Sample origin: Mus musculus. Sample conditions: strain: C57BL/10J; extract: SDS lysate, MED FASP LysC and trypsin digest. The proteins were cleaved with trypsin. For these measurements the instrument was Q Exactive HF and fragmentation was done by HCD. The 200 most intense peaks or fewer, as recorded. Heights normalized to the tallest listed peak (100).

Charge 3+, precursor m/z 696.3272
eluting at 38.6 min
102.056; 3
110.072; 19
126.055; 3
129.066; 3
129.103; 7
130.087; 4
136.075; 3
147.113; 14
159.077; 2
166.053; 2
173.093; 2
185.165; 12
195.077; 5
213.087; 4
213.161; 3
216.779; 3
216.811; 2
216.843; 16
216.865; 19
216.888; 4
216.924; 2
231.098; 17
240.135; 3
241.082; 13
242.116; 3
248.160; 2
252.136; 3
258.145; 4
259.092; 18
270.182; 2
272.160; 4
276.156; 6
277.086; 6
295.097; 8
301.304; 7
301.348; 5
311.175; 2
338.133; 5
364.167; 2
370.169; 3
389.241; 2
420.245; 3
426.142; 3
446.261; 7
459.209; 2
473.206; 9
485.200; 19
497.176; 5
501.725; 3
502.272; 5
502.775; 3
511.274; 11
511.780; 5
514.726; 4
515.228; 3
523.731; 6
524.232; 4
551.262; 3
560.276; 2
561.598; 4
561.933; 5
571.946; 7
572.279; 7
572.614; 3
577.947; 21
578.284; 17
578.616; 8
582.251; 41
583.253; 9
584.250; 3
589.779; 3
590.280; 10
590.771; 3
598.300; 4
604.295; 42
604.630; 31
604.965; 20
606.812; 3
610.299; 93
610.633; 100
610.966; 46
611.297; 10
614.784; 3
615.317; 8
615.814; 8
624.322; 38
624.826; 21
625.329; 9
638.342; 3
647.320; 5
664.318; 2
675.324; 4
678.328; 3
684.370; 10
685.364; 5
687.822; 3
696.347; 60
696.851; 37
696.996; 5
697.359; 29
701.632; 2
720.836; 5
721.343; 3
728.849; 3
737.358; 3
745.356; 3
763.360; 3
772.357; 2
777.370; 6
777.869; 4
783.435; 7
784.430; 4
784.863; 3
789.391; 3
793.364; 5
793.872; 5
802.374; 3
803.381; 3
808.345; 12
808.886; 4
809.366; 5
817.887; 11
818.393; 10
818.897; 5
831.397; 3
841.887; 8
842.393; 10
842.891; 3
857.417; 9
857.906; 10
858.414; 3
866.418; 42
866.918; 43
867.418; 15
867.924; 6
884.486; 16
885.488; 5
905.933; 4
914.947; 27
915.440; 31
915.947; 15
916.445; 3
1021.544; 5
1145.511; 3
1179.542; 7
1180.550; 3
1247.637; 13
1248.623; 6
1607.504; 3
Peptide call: EEPPGSQDPEHTVTHGLEK (confidence 99%)
Mods: none
Intensity explained: 60%
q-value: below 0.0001
Protein match: NudC domain-containing protein 3 (Nudcd3, Q8R1N4)
Location: 132-150
Taxon: Mus musculus
Fragment ions:
147.113 y1
276.156 y2
389.241 y3
446.261 y4
684.370 y6
783.435 y7
884.486 y8
1021.544 y9
511.274 y9++
1247.637 y11
624.322 y11++
789.391 y14++
817.887 y15++
866.418 y16++
577.947 y16+++
914.947 y17++
610.299 y17+++
259.092 b2
129.103 y1-H2O
130.087 y1-NH3
258.145 y2-H2O
502.272 y9-H2O++
615.317 y11-H2O++
615.814 y11-NH3++
737.358 y13-NH3++
808.886 y15-H2O++
857.417 y16-H2O++
857.906 y16-NH3++
905.933 y17-H2O++
241.082 b2-H2O
338.133 b3-H2O
102.056 a1
231.098 a2
242.116 internal PGS
252.136 internal PPG
370.169 internal PGSQ
485.200 internal PGSQD
582.251 internal PPGSQD
110.072 H immonium
502.775 y9-H2O++ M+1
511.780 y9++ M+1
578.284 y16+++ M+1
578.616 y16+++ M+2
583.253 internal PPGSQD M+1
610.633 y17+++ M+1
610.966 y17+++ M+2
611.297 y17+++ M+3
624.826 y11++ M+1
625.329 y11++ M+2
818.393 y15++ M+1
818.897 y15++ M+2
858.414 y16-NH3++ M+1
866.918 y16++ M+1
867.418 y16++ M+2
867.924 y16++ M+3
885.488 y8 M+1
915.440 y17++ M+1
915.947 y17++ M+2
916.445 y17++ M+3